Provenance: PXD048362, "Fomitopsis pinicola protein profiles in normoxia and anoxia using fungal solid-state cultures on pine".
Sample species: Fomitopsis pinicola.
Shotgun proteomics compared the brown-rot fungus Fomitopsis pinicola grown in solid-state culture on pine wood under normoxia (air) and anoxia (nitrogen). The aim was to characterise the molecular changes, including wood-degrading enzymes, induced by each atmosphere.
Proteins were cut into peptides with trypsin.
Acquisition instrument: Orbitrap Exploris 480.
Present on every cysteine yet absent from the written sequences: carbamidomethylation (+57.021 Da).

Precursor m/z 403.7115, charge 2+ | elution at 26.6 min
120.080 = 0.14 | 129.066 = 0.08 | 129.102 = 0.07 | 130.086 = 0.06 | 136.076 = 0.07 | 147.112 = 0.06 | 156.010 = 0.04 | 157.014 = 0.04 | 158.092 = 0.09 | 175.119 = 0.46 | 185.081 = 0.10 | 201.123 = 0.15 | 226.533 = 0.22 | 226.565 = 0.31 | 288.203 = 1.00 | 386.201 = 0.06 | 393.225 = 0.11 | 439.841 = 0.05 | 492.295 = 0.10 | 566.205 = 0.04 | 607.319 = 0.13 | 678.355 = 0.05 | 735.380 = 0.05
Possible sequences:
1) AGADVFAR (prob. 99%)
Modified residues: none | Elemental formula: C35H55N11O11 | Intensity explained: 35% | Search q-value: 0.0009 | Residues the ladder does not order: F6-A7
Marked peaks: 175.119 y_1, 393.225 y_3, 492.295 y_4, 607.319 y_5, 678.355 y_6, 735.380 y_7, 129.066 b_2, 158.092 y_1-NH3, 120.080 immonium F